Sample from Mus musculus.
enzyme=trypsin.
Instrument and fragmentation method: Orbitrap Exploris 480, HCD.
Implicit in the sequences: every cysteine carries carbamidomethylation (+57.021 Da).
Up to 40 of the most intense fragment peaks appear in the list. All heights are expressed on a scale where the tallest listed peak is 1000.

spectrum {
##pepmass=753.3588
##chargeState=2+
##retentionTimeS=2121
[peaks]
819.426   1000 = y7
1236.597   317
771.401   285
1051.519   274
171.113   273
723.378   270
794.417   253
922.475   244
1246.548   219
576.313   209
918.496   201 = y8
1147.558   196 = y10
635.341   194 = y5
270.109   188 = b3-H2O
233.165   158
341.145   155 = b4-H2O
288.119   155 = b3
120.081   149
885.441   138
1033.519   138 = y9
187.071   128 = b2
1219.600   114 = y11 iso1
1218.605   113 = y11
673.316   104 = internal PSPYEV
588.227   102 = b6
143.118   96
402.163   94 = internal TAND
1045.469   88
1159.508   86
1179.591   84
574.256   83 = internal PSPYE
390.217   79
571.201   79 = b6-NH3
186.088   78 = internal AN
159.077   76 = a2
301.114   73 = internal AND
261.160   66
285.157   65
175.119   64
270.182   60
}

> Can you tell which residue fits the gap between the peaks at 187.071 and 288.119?
Observed 101.048, residue mass 101.048, matched to threonine (T).

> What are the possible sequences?
1. DATANDVPSPYEVK (99%)

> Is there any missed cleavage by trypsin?
Missed cleavages: none.

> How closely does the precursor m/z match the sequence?
That is an error of -1.0 ppm, since the calculated m/z is 753.3596.